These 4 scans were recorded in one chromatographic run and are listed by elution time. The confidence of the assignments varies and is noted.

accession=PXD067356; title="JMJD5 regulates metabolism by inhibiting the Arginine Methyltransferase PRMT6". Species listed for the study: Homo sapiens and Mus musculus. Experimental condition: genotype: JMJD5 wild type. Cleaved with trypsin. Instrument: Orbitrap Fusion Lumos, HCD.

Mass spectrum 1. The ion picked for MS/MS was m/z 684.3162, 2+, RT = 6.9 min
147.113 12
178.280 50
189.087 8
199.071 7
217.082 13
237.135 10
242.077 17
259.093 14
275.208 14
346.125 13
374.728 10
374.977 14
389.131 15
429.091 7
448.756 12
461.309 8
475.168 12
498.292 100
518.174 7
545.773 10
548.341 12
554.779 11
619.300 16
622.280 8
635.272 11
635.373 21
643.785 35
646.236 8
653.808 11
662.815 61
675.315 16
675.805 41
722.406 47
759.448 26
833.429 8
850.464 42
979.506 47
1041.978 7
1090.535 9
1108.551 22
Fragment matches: y1 +K (147.113), y2 +K (275.208), y4 +SV (461.309), y5 +S (548.341), y6 +S (635.373), y7 +S (722.406), y8 +Q (850.464), y9 +E (979.506), y10 +E (1108.551), y10++ (554.779), y11++ +E (619.300), b3 +(+43.01)-SEE (389.131), b4 +E (518.174), b5 +Q (646.236), y10-H2O (1090.535), y10-H2O++ (545.773), b2-H2O (242.077), p-H2O++ (675.315), p-NH3++ (675.805), int(EE) (259.093)
Potential peptides:
* (+43.01)-SEEEQSSSSVKK, 0.90
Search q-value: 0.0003
Residues whose order the peaks leave open: S9-V10

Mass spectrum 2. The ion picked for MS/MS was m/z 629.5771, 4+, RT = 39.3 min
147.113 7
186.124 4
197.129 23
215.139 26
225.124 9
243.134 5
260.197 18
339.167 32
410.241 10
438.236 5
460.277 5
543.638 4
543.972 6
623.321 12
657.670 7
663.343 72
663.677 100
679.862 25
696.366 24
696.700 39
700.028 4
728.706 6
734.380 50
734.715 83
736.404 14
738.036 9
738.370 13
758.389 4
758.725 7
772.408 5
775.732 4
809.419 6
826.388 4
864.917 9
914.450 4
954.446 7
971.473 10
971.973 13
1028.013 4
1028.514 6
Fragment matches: y1 +K (147.113), y2 +L (260.197), y4 +AE (460.277), y10++ (623.321), y11++ +L (679.862), y12++ +L (736.404), b2 +EL (243.134), b15++ (971.473), b16++ +I (1028.013), b2-H2O (225.124), b3-H2O (339.167), a2 (215.139), b15++ M+1 (971.973), b16++ M+1 (1028.514)
Potential peptides:
* ELNLC(+57.02)REQLLEREEEIAELK picked at isotope +1, 0.90
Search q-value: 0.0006
Residues whose order the peaks leave open: E1-L2, N3-Q8, E11-E15, A17-E18

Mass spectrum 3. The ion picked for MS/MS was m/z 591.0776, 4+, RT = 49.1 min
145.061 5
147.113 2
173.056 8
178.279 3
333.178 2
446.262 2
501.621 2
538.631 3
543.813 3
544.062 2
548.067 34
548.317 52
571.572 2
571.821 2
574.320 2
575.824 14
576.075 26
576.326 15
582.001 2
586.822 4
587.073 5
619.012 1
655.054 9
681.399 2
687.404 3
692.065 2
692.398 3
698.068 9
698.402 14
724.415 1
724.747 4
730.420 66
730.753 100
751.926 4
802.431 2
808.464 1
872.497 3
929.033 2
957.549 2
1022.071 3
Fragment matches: y1 +K (147.113), y3 +GE (333.178), y4 +I (446.262), y5 +Q (574.320), y6 +L (687.404), y7 +D (802.431), y17+++ (655.054), y18+++ +E (698.068), y19+++ +P (730.420), y19++++ (548.067), b1 +(+43.01)-E (173.056), a1 (145.061), p-NH3++++ (586.822), y19++++ M+1 (548.317), p-NH3++++ M+1 (587.073), y18+++ M+1 (698.402), y19+++ M+1 (730.753)
Potential peptides:
* (+43.01)-EPESTLRALRLLHDLQIGEK, 0.35
* anything else, 0.65

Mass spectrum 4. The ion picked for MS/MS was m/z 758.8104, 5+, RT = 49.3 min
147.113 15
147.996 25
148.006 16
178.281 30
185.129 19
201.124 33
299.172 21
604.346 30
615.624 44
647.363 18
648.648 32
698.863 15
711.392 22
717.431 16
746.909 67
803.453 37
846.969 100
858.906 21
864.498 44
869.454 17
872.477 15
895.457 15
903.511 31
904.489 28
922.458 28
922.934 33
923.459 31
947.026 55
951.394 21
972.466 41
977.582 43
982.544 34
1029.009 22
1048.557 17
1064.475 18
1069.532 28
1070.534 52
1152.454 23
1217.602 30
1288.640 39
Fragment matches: y1 +K (147.113), y8 (904.489), y11++ +YLI (647.363), y12++ +Q (711.392), y13++ +A (746.909), y14++ +L (803.453), y15++ +S (846.969), y16++ +I (903.511), y17++ +S (947.026), y18++ +A (982.544), b2 +IA (185.129), b3 +N (299.172), b14++ (698.863)
Potential peptides:
* IANPVEGSSGRQVTITGSAASISLAQYLINARLSSEK picked at isotope +1, 0.90
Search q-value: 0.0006
Residues whose order the peaks leave open: I1-A2, P4-T14, I15-A19, Y27-I29, N30-E36